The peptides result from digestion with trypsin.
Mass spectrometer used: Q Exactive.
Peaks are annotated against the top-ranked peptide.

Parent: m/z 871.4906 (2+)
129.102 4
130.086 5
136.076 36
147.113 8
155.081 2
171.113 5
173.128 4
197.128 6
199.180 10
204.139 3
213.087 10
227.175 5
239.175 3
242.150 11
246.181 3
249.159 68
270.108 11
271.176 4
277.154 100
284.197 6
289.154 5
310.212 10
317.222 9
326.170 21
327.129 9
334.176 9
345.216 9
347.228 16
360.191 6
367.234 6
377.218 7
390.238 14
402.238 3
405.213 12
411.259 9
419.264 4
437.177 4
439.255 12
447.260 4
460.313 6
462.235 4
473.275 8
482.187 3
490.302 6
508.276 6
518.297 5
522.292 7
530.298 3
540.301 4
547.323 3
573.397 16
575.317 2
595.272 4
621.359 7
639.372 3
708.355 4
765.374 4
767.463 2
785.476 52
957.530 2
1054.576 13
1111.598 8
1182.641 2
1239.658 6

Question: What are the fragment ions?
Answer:
mz,ion
147.113,y_1
246.181,y_2
347.228,y_3
460.313,y_4
573.397,y_5
785.476,y_7
957.530,y_9
1111.598,y_11
1182.641,y_12
1239.658,y_13
277.154,b_2
390.238,b_3
129.102,y_1-18
130.086,y_1-17
767.463,y_7-18
249.159,a_2
155.081,GP internal
171.113,IG internal
199.180,II-28 internal
213.087,DP internal
227.175,II internal
242.150,IGA internal
270.108,PGD internal
284.197,IIG internal
326.170,PDL internal
327.129,GPGD internal
439.255,PDLI internal
447.260,YIIG internal
482.187,PGDPD internal
540.301,PDLIT internal
595.272,PGDPDL internal
639.372,PDLITV internal
136.076,imm Y

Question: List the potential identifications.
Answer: LYIIGAGPGDPDLITVK
Posterior probability: 99%
Other contenders: none close

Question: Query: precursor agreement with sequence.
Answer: Theoretical m/z 871.4904; mass error +0.3 ppm.

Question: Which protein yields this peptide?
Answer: Cobalt-precorrin-4 C(11)-methyltransferase (cbiF, O87696), residues 3 to 19; the same sequence is also encoded elsewhere (other genes: 1).